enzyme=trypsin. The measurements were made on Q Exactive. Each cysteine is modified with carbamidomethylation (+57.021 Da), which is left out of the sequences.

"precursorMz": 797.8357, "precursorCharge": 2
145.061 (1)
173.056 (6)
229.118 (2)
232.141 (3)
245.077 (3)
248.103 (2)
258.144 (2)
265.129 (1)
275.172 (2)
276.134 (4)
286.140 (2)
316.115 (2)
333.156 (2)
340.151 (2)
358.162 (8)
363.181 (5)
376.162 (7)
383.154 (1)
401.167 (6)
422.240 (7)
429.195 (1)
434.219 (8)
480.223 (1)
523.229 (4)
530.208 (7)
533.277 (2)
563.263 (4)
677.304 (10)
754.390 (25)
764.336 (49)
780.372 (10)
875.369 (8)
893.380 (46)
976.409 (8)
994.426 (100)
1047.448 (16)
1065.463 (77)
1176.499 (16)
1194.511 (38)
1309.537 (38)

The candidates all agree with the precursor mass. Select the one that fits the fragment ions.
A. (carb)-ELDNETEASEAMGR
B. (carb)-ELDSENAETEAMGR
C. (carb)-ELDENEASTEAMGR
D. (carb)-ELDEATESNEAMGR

(carb)-ELDEATESNEAMGR, option D.

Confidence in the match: 0.90
Labelled peaks: {"a1": 145.061, "b1": 173.056, "int. LD": 229.118, "y2": 232.141, "int. DE": 245.077, "a2": 258.144, "b2": 286.140, "int. DEA": 316.115, "int. LDE-H2O": 340.151, "int. LDE": 358.162, "y3": 363.181, "b3-H2O": 383.154, "b3": 401.167, "int. LDEA": 429.195, "y4": 434.219, "b4": 530.208, "y5": 563.263, "y6": 677.304, "y7": 764.336, "y8-H2O": 875.369, "y8": 893.380, "y9-H2O": 976.409, "y9": 994.426, "y10-H2O": 1047.448, "y10": 1065.463, "y11-H2O": 1176.499, "y11": 1194.511, "y12": 1309.537}